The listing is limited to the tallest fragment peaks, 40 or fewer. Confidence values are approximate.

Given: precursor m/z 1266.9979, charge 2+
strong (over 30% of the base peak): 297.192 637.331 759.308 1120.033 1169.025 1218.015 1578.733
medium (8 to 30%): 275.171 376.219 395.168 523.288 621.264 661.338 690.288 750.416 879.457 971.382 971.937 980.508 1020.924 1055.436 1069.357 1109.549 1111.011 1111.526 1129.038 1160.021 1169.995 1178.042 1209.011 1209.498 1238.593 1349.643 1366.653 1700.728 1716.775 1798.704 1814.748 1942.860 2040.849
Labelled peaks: 275.171 -> y2 +QK, 376.219 -> y3 +T, 523.288 -> y4 +F, 637.331 -> y5 +N, 750.416 -> y6 +I, 879.457 -> y7 +E, 980.508 -> y8 +T, 1109.549 -> y9 +E, 1238.593 -> y10 +E, 1366.653 -> y11 +Q, 1578.733 -> y13 +PD, 395.168 -> b3 +KVS[Phospho], 621.264 -> b5 +PE, 1814.748 -> y15-H3PO4, 2040.849 -> y17-H3PO4, 1020.924 -> y17-H3PO4^2+, 297.192 -> b3-H3PO4, 690.288 -> b6-H3PO4, 1069.357 -> b9-H3PO4, 1218.015 -> precursor-H3PO4^2+
Potential peptides:
1. KVS[Phospho]PES[Phospho]S[Phospho]PDQEETEINFTQK (0.70)
Neutral mass: 2531.981 Da

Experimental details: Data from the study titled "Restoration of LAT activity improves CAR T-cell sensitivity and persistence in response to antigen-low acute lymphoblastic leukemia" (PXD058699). The specimen is from Homo sapiens. Conditions of this sample: strain: Jurkat (CD22BBz CAR clone) co-incubated with NALM6; material: cells; time: 15 min co-incubation; extract: phosphopeptides (TiO2 and Fe-NTA enrichment); fraction: high pH fraction 5. Enzyme: trypsin. MS/MS on Q Exactive HF-X, fragmentation by HCD.